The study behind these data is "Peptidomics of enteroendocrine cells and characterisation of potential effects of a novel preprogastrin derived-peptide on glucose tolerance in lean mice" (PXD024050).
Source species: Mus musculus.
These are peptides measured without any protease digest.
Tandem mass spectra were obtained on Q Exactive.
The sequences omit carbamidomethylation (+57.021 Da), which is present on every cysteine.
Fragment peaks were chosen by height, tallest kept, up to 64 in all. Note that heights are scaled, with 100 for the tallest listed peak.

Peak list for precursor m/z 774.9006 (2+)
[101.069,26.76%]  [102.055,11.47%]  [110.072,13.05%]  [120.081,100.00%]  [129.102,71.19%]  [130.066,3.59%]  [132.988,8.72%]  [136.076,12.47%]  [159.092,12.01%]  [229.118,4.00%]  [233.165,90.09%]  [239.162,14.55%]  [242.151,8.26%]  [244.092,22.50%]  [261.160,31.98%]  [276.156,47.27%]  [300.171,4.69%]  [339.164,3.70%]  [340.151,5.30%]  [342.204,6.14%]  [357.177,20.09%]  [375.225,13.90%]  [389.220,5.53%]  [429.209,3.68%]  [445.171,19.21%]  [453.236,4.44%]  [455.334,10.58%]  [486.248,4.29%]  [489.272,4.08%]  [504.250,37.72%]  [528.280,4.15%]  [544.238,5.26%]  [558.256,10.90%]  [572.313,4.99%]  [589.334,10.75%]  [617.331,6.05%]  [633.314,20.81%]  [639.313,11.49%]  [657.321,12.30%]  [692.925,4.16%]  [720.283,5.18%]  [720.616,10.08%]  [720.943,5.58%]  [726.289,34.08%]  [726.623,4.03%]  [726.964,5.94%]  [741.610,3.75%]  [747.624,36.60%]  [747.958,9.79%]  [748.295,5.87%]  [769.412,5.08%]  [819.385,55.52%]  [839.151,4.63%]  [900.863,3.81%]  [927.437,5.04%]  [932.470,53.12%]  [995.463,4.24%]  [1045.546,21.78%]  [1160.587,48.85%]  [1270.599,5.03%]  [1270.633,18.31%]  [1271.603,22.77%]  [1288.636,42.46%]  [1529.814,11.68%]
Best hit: FLQDILWEEVKE
Confidence: almost certain
Other possibilities: -
Mods: none | Molecular formula: C73H109N15O22 | Mass error: -0.3 ppm | Matched intensity: 67% | Protein match: Appetite-regulating hormone (Ghrl, Q9EQX0)
Fragment annotation: 120.081 immonium F; 233.165 a2; 819.385 y6; 932.470 y7; 1160.587 y9; 276.156 y2; 1288.636 y10; 504.250 b4; 261.160 b2; 1271.603 y10-NH3; 244.092 int QD; 1045.546 b8; 633.314 y5; 357.177 int LQD; 445.171 int WEE; 1270.633 y10-H2O; 375.225 y3; 159.092 immonium W; 102.055 immonium E; 558.256 int LWEE; 589.334 a5; 242.151 int LQ; 342.204 int DIL; 617.331 b5; 389.220 b3; 544.238 int WEEV; 300.171 int LW; 486.248 y4-H2O; 528.280 int DILW; 229.118 int DI